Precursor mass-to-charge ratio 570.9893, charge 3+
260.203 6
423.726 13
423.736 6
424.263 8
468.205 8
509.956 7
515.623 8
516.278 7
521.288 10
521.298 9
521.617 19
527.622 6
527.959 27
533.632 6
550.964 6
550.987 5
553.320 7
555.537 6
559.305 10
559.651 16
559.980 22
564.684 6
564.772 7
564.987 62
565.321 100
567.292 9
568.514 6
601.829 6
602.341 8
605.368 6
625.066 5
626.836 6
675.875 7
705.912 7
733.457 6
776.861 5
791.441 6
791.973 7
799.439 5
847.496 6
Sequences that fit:
1. QATKSYGKNKIMTKL 90%
Calculated monoisotopic mass: 1709.9498 Da; Error: -2.2 ppm; Intensity explained: 47%; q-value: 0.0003; Taxon: Mus musculus; Precursor neutral mass: 1709.946 Da; Stretches of unproven order: Q1-T3, K4-S5, Y6-K8, I11-M12, T13-L15
Peak labels: 565.321 -> p-NH3+++; 564.987 -> p-H2O+++; 423.726 -> b8-H2O++; 424.263 -> y7++; 705.912 -> y12++; 675.875 -> b12++; 516.278 -> b5; 733.457 -> y6; 847.496 -> y7; 605.368 -> y5; 601.829 -> b11-NH3++

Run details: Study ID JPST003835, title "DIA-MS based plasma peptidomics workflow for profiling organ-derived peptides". The sample is from Mus musculus. Sample details: material: muscle; extract: endogenous peptide extract. The analysis was done without digesting the sample with a protease. Data acquired on timsTOF HT.